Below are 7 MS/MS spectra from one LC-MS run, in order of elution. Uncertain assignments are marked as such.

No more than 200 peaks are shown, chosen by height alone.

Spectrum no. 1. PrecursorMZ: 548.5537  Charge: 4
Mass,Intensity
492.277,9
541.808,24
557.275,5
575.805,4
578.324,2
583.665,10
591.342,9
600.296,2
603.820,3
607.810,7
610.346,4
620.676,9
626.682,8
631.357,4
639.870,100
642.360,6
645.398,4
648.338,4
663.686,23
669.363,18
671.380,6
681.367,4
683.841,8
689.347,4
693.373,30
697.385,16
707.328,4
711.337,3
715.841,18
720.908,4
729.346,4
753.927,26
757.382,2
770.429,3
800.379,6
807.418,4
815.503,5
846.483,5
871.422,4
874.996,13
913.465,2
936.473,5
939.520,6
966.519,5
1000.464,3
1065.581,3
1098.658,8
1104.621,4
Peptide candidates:
1. LAEEGK[Carbamidomethyl]LDPVVGRQPQIER | 70%
2. something unlisted | 30%
Labelled peaks: 642.360 = y5, 492.277 = y8²⁺, 541.808 = y9²⁺, 591.342 = y10²⁺, 639.870 = y11²⁺, 697.385 = y12²⁺, 753.927 = y13²⁺, 846.483 = y14²⁺, 874.996 = y15²⁺, 583.665 = y15³⁺, 939.520 = y16²⁺, 626.682 = y16³⁺, 693.373 = y18³⁺, 913.465 = b8, 966.519 = y8-NH3, 1065.581 = y9-NH3, 631.357 = y11-NH3²⁺

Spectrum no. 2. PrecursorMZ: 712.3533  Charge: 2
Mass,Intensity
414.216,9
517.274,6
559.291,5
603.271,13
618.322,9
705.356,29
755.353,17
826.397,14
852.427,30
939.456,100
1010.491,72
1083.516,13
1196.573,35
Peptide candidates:
1. LNWASFSTGEK[Formyl]R | 45%
2. INWASFSTGEK[Formyl]R | 45%
3. something unlisted | 10%
Labelled peaks for the first candidate: 517.274 = y4, 618.322 = y5, 705.356 = y6, 852.427 = y7, 939.456 = y8, 1010.491 = y9, 1196.573 = y10, 414.216 = b3

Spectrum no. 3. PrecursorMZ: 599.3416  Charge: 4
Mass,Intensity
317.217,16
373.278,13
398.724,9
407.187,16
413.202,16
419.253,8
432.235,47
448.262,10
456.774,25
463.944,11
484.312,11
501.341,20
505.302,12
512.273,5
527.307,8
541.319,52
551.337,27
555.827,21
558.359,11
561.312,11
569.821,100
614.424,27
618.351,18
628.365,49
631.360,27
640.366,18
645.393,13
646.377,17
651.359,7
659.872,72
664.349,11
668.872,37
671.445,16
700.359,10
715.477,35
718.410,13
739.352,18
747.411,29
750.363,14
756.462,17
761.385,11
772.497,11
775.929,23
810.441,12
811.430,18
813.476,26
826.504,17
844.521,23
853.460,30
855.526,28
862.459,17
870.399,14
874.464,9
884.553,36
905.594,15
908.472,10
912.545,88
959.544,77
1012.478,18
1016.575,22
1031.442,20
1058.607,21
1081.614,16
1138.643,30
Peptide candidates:
1. RFQPVK[Carbamidomethyl]VPEPTVDETIQILK | 75%
2. something unlisted | 25%
Labelled peaks: 373.278 = y3, 501.341 = y4, 614.424 = y5, 715.477 = y6, 844.521 = y7, 959.544 = y8, 1058.607 = y9, 432.235 = b3, 628.365 = b5, 813.476 = b6, 912.545 = b7, 456.774 = b7²⁺, 505.302 = b8²⁺, 1138.643 = b9, 569.821 = b9²⁺, 618.351 = b10²⁺, 668.872 = b11²⁺, 718.410 = b12²⁺, 775.929 = b13²⁺, 484.312 = y4-NH3, 826.504 = y7-H2O, 512.273 = b4-NH3, 398.724 = b6-NH3²⁺, 448.262 = b7-NH3²⁺, 561.312 = b9-NH3²⁺, 659.872 = b11-H2O²⁺, 884.553 = a7, 413.202 = int PTVD

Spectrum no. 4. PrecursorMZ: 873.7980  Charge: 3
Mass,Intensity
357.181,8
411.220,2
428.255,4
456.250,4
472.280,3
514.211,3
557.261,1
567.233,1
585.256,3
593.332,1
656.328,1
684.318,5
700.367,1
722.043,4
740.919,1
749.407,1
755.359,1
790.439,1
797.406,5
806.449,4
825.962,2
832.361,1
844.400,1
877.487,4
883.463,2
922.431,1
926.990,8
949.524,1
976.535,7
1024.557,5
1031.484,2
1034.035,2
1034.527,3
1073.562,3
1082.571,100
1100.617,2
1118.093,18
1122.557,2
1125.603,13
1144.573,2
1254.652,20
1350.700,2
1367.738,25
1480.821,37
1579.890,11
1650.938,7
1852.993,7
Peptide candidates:
1. VGDLAPDVSDAVLLETFAGRYPSVK | 99%
Labelled peaks: 593.332 = y5, 806.449 = y7, 877.487 = y8, 1024.557 = y9, 1125.603 = y10, 1254.652 = y11, 1367.738 = y12, 1480.821 = y13, 740.919 = y13²⁺, 1579.890 = y14, 790.439 = y14²⁺, 1650.938 = y15, 825.962 = y15²⁺, 883.463 = y16²⁺, 1852.993 = y17, 926.990 = y17²⁺, 976.535 = y18²⁺, 1034.035 = y19²⁺, 1082.571 = y20²⁺, 1118.093 = y21²⁺, 456.250 = b5, 1350.700 = y12-NH3, 1073.562 = y20-H2O²⁺, 428.255 = a5, 357.181 = int GDLA, 585.256 = int PDVSDA, 1034.527 = y19²⁺ 13C

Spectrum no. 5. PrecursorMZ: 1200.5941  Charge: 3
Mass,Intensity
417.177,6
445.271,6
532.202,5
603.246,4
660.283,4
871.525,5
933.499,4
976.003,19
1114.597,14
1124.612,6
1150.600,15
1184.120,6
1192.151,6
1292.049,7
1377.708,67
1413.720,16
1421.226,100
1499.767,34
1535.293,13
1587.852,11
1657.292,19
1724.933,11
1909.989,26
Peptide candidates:
1. C[Carbamidomethyl]LE[Methyl]DAGVSPEEVNYINAHATSTLAGDLAEINAIK | 35%
2. something unlisted | 65%
Labelled peaks: 445.271 = y4, 871.525 = y8, 1114.597 = y11, 1587.852 = y16, 1724.933 = y17, 1909.989 = y19, 1150.600 = y22²⁺, 1377.708 = y26²⁺, 1421.226 = y27²⁺, 417.177 = b3, 532.202 = b4, 603.246 = b5, 1499.767 = y15-NH3

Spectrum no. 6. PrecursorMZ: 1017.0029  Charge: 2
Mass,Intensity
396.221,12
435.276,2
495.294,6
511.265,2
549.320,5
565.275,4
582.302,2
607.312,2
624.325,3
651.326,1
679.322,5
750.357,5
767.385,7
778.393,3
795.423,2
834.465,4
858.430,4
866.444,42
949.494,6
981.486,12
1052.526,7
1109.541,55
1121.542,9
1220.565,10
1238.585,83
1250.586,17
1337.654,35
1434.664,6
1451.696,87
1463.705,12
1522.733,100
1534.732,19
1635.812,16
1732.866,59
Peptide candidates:
1. WNPLANVEGADVW[Dioxidation]NFLR | 90%
Labelled peaks: 435.276 = y3, 549.320 = y4, 767.385 = y5, 866.444 = y6, 1109.541 = y9, 1238.585 = y10, 1337.654 = y11, 1451.696 = y12, 1522.733 = y13, 1635.812 = y14, 1732.866 = y15, 511.265 = b4, 582.302 = b5, 795.423 = b7, 981.486 = b9, 1052.526 = b10, 750.357 = y5-NH3, 1220.565 = y10-H2O, 1434.664 = y12-NH3, 858.430 = y15-NH3²⁺, 565.275 = b5-NH3, 679.322 = b6-NH3, 778.393 = b7-NH3, 495.294 = int PLANV

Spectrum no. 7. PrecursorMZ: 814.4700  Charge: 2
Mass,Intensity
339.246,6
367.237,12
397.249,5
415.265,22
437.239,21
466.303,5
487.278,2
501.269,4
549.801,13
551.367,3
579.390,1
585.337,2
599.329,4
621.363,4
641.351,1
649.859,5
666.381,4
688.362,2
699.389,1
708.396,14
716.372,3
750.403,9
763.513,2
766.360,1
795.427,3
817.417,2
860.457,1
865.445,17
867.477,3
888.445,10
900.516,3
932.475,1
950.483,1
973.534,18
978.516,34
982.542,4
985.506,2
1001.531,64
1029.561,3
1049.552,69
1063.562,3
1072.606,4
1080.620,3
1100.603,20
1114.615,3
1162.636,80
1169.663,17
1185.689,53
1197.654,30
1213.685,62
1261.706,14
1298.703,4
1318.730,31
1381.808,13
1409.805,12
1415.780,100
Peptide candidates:
1. VLPGVIALDEAIPVTV, carrying a sodium ion in place of a proton (+21.982 Da) at an undetermined site | 90%
Protein match: Phosphoglycerate kinase 1, chloroplastic (PGK1, Q9LD57) | Protein positions: 466-481
Labelled peaks: 978.516 = y9, 1049.552 = y10, 1162.636 = y11, 1261.706 = y12, 1318.730 = y13, 1415.780 = y14, 367.237 = b4, 466.303 = b5, 579.390 = b6, 763.513 = b8, 900.516 = b9, 1029.561 = b10, 1100.603 = b11, 1213.685 = b12, 1409.805 = b14, 397.249 = y4-H2O, 1072.606 = a11, 1185.689 = a12, 1381.808 = a14

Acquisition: The sample was sourced from Arabidopsis thaliana. Recorded for this sample: material: rosette leaf, StrepTactin affinity eluate. Protein digestion was performed with trypsin. The instrument was Q Exactive.